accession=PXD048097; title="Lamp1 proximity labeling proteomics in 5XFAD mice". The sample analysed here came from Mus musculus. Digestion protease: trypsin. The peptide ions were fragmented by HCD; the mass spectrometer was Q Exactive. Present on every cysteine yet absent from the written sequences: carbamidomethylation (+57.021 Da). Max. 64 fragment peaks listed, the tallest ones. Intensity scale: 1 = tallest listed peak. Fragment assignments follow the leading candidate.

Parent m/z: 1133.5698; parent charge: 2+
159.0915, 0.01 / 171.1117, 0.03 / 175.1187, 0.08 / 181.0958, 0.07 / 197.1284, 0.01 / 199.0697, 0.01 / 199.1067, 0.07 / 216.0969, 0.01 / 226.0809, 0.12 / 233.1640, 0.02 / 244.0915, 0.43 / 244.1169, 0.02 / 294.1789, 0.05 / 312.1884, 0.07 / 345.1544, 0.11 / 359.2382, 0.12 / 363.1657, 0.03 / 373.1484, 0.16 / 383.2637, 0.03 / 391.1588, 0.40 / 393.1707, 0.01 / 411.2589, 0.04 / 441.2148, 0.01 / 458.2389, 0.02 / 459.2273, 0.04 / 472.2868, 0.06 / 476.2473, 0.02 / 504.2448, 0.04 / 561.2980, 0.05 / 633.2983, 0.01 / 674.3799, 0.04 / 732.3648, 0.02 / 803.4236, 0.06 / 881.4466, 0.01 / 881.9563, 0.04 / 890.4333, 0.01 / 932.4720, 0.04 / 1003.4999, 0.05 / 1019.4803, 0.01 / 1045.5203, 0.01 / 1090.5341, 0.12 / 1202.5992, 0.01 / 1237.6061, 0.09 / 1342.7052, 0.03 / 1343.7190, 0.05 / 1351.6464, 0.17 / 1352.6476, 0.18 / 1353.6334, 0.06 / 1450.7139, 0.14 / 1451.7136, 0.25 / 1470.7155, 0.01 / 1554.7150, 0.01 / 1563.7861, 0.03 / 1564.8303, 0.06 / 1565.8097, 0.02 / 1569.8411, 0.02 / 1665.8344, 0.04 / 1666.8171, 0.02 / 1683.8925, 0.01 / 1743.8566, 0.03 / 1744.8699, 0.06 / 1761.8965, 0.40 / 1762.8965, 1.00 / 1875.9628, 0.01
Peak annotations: 171.11 is int PT-CO, 175.12 is y1, 181.10 is int PT-H2O, 199.11 is int PT, 216.10 is a2, 226.08 is b2-H2O, 244.09 is b2, 294.18 is int IPT-H2O, 312.19 is int IPT, 359.24 is y3, 363.17 is a3, 373.15 is b3-H2O, 391.16 is b3, 411.26 is int PTIV, 476.25 is a4, 504.24 is b4, 561.30 is y5, 674.38 is y6, 803.42 is y7, 881.45 is y16^2, 881.96 is y16^2+i, 932.47 is y8, 1003.50 is y9, 1090.53 is y10, 1237.61 is y11, 1351.65 is y12, 1352.65 is y12+i, 1450.71 is y13, 1451.71 is y13+i, 1563.79 is y14, 1744.87 is y16-NH3, 1761.90 is y16, 1762.90 is y16+i
First choice: ENFIPTIVNFSAEEISDAIR isolated at M+1 (prob. 0.35); or ENFIPTIVN(deam)FSAEEISDAIR (prob. 0.15); or none of these (prob. 0.50)
Either deamidation, or the instrument picked a heavier isotope.
Precursor neutral mass: 2265.125 Da (M+1 peak)